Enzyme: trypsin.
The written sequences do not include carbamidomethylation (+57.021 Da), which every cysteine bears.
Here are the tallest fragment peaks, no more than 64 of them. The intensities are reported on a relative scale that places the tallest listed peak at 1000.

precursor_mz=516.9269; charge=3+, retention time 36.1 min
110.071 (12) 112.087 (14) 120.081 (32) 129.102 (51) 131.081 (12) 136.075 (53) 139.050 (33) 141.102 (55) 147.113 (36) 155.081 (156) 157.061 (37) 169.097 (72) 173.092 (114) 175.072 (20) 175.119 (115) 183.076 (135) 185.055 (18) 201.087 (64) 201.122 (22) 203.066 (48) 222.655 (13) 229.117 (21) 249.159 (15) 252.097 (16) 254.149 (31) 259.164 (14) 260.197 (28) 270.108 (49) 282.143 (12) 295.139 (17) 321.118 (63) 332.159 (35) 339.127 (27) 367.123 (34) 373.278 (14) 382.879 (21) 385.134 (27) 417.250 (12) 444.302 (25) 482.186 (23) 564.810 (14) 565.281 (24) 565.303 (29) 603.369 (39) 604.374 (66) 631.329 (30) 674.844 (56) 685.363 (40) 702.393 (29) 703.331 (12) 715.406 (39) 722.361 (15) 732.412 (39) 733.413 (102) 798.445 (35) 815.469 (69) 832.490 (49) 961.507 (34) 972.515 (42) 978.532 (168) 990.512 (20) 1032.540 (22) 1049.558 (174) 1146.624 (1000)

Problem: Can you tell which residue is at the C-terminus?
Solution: Arginine, symbol R.

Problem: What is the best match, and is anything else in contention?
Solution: {"EASDPAYLEEIRR": 0.99}

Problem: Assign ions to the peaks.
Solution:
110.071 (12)[?] 112.087 (14)[imm R-NH3] 120.081 (32)[?] 129.102 (51)[?] 131.081 (12)[?] 136.075 (53)[imm Y] 139.050 (33)[?] 141.102 (55)[internal-PA-CO] 147.113 (36)[?] 155.081 (156)[?] 157.061 (37)[?] 169.097 (72)[internal-PA] 173.092 (114)[a2] 175.072 (20)[internal-SD-CO] 175.119 (115)[y1] 183.076 (135)[b2-H2O] 185.055 (18)[internal-SD-H2O] 201.087 (64)[b2] 201.122 (22)[?] 203.066 (48)[internal-SD] 222.655 (13)[y3++] 229.117 (21)[?] 249.159 (15)[?] 252.097 (16)[?] 254.149 (31)[?] 259.164 (14)[?] 260.197 (28)[?] 270.108 (49)[b3-H2O] 282.143 (12)[?] 295.139 (17)[?] 321.118 (63)[?] 332.159 (35)[internal-PAY] 339.127 (27)[?] 367.123 (34)[?] 373.278 (14)[?] 382.879 (21)[?] 385.134 (27)[b4-H2O] 417.250 (12)[?] 444.302 (25)[y3] 482.186 (23)[b5-H2O] 564.810 (14)[y9-H2O++] 565.281 (24)[?] 565.303 (29)[y9-NH3++] 603.369 (39)[?] 604.374 (66)[?] 631.329 (30)[y10++] 674.844 (56)[y11++] 685.363 (40)[y5-NH3] 702.393 (29)[y5] 703.331 (12)[internal-PAYLEE] 715.406 (39)[?] 722.361 (15)[?] 732.412 (39)[?] 733.413 (102)[?] 798.445 (35)[y6-NH3] 815.469 (69)[y6] 832.490 (49)[?] 961.507 (34)[y7-NH3] 972.515 (42)[?] 978.532 (168)[y7] 990.512 (20)[?] 1032.540 (22)[y8-NH3] 1049.558 (174)[?] 1146.624 (1000)[y9]

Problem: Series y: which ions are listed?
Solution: y1, y3, y5, y6, y7, y9, y10 and y11.